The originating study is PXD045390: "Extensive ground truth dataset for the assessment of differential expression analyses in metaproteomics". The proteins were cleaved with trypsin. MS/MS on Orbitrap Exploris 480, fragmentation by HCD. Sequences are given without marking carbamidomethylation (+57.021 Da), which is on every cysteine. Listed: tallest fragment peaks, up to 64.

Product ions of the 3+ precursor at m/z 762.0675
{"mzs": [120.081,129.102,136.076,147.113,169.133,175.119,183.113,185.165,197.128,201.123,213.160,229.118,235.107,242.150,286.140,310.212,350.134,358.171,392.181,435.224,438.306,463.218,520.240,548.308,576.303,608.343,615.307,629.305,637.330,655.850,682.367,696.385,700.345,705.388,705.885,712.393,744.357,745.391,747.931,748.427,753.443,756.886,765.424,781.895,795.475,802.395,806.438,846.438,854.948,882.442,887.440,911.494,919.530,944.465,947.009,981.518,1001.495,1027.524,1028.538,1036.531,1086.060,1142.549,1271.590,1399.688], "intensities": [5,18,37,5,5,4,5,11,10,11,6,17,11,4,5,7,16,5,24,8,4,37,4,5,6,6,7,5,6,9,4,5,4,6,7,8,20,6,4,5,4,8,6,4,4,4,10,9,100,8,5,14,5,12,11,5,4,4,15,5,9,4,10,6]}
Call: LDYAIPVLKEDFDKTQNFK
Confidence in the match: 0.99
Not ruled out: none found
Modifications: none; Formula: C106H162N24O32; Monoisotopic mass: 2283.1787 Da; Error: +0.9 ppm; Backbone bonds with an ion: 13 of 18
Ions assigned: y(1) 147.113; y(5) 637.330; y(6) 765.424; y(8) 1027.524; y(9) 1142.549; y(10) 1271.590; y(11) 1399.688; y(11)++ 700.345; y(12)++ 756.886; y(14)++ 854.948; y(15)++ 911.494; y(16)++ 947.009; y(17)++ 1028.538; y(18)++ 1086.060; b(2) 229.118; b(3) 392.181; b(4) 463.218; b(5) 576.303; y(1)-H2O 129.102; y(14)-NH3++ 846.438; a(2) 201.123; a(4) 435.224; a(5) 548.308; internal PV-CO 169.133; internal VL-CO 185.165; internal PV 197.128; internal VL 213.160; internal YA 235.107; internal IPV 310.212; internal DYA 350.134; internal PVLK 438.306; internal KEDF 520.240; immonium F 120.081; immonium Y 136.076